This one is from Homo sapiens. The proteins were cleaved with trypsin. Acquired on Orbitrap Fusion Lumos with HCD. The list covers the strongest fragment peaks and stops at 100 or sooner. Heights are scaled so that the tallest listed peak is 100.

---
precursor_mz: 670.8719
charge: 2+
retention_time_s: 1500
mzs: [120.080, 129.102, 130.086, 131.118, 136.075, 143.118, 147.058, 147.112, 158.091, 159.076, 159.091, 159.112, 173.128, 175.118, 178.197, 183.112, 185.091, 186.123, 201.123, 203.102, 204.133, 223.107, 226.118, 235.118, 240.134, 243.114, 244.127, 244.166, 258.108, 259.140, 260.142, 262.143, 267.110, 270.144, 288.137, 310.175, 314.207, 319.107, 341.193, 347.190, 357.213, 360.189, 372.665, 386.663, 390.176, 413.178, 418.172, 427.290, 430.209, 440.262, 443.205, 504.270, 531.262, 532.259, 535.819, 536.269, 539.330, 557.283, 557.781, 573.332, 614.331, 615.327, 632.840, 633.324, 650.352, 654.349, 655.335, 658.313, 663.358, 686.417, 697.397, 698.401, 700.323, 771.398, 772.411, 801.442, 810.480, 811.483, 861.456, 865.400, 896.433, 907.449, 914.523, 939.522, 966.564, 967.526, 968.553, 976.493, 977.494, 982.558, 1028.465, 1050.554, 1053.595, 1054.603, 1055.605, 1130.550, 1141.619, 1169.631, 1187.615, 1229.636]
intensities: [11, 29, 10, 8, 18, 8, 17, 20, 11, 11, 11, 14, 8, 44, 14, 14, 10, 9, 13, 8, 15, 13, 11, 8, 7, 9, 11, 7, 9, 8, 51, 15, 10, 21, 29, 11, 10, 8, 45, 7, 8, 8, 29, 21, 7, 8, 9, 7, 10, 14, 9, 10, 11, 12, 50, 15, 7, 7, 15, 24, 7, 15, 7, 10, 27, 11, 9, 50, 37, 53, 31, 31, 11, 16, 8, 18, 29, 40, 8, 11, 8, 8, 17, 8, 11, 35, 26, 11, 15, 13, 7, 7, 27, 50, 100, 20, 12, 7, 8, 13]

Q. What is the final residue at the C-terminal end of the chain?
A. K, that is, lysine.

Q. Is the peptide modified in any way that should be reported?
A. Yes, the peptide carries propionamide on C2.

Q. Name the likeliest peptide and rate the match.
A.
1. LC(pam)SGVLGTVVHGK - 90%

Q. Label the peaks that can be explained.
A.
y1-H2O 129.102
y1-NH3 130.086
y1 147.112
y2-H2O 186.123
y2 204.133
a2 260.142
b2 288.137
y3 341.193
y4 440.262
b5 531.262
y5 539.330
y12++ 614.331
y7 697.397
y8 810.480
y10 966.564
y11 1053.595

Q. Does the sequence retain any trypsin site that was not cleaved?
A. None were missed.

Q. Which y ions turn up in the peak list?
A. y1, y2, y3, y4, y5, y7, y8, y10, y11 and y12.

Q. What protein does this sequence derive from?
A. Mitochondrial carrier homolog 2 (MTCH2, Q9Y6C9), residues 78 to 90.